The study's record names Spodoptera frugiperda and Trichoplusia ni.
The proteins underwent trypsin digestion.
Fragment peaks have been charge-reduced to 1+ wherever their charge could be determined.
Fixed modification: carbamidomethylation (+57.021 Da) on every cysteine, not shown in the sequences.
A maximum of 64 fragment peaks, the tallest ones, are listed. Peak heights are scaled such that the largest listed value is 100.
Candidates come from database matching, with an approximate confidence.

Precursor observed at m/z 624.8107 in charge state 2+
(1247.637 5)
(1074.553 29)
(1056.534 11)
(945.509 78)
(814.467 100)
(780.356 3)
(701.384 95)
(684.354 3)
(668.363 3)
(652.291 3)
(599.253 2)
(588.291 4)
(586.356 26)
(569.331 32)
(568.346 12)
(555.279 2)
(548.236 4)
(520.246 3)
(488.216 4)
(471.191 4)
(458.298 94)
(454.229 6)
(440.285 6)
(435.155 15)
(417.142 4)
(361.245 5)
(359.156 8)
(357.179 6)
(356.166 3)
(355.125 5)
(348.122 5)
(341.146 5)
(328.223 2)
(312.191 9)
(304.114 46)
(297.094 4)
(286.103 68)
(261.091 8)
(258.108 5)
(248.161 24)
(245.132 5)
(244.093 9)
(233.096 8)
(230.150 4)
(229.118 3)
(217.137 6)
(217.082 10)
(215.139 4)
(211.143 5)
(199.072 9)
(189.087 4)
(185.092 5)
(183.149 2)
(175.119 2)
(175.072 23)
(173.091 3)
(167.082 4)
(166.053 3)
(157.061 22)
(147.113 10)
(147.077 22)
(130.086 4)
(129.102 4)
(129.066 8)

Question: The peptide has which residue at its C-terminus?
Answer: K = lysine.

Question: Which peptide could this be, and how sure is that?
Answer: SSEMLDQPLTK
How sure: 0.99

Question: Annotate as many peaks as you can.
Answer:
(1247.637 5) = ?
(1074.553 29) = y9
(1056.534 11) = y9-H2O
(945.509 78) = y8
(814.467 100) = y7
(780.356 3) = ?
(701.384 95) = y6
(684.354 3) = y6-NH3
(668.363 3) = ?
(652.291 3) = ?
(599.253 2) = ?
(588.291 4) = ?
(586.356 26) = y5
(569.331 32) = y5-NH3
(568.346 12) = y5-H2O
(555.279 2) = ?
(548.236 4) = b5
(520.246 3) = a5
(488.216 4) = int(MLDQ)
(471.191 4) = ?
(458.298 94) = y4
(454.229 6) = int(LDQP)
(440.285 6) = y4-H2O
(435.155 15) = b4
(417.142 4) = b4-H2O
(361.245 5) = y3
(359.156 8) = ?
(357.179 6) = int(LDQ)
(356.166 3) = ?
(355.125 5) = ?
(348.122 5) = int(SEM)
(341.146 5) = int(DQP)
(328.223 2) = ?
(312.191 9) = int(PLT)
(304.114 46) = b3
(297.094 4) = ?
(286.103 68) = b3-H2O
(261.091 8) = int(EM)
(258.108 5) = ?
(248.161 24) = y2
(245.132 5) = int(ML)
(244.093 9) = int(DQ)
(233.096 8) = int(EM-CO)
(230.150 4) = y2-H2O
(229.118 3) = int(LD)
(217.137 6) = int(ML-CO)
(217.082 10) = int(SE)
(215.139 4) = int(LT)
(211.143 5) = int(PL)
(199.072 9) = int(SE-H2O)
(189.087 4) = int(SE-CO)
(185.092 5) = ?
(183.149 2) = int(PL-CO)
(175.119 2) = ?
(175.072 23) = b2
(173.091 3) = ?
(167.082 4) = ?
(166.053 3) = ?
(157.061 22) = b2-H2O
(147.113 10) = y1
(147.077 22) = a2
(130.086 4) = y1-NH3
(129.102 4) = y1-H2O
(129.066 8) = ?